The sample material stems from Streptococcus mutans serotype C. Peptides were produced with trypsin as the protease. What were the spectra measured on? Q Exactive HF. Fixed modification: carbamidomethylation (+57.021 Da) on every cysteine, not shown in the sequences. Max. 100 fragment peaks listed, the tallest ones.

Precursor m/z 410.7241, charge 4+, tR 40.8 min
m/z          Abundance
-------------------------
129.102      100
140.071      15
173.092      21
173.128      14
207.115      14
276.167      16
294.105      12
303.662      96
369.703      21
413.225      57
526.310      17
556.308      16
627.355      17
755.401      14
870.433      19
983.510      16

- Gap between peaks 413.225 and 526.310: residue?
  A gap of 113.085 fits leucine or isoleucine (L/I), residue mass 113.084.

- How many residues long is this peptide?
  14 residues in total.

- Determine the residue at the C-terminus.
  Arginine, i.e. R.

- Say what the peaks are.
  y3 413.23
y6-NH3++ 369.70
y7 870.43
y4 526.31
y5 627.36
y2 276.17
y8 983.51
y9++ 556.31
y6 755.40
y3++ 207.12

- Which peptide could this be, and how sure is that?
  {"QTVAEKLDQTLHTR": 0.99}

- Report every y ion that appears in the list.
  y2, y3, y4, y5, y6, y7, y8 and y9.

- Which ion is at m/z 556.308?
  The peak at m/z 556.308 is assigned to y9++, which represents the last 9 residues (KLDQTLHTR), charge 2+.

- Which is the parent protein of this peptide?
  DNA recombination protein RmuC (rmuC, A0AAX1K0M4), residues 124 to 137.

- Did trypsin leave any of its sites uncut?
  1, namely after K6.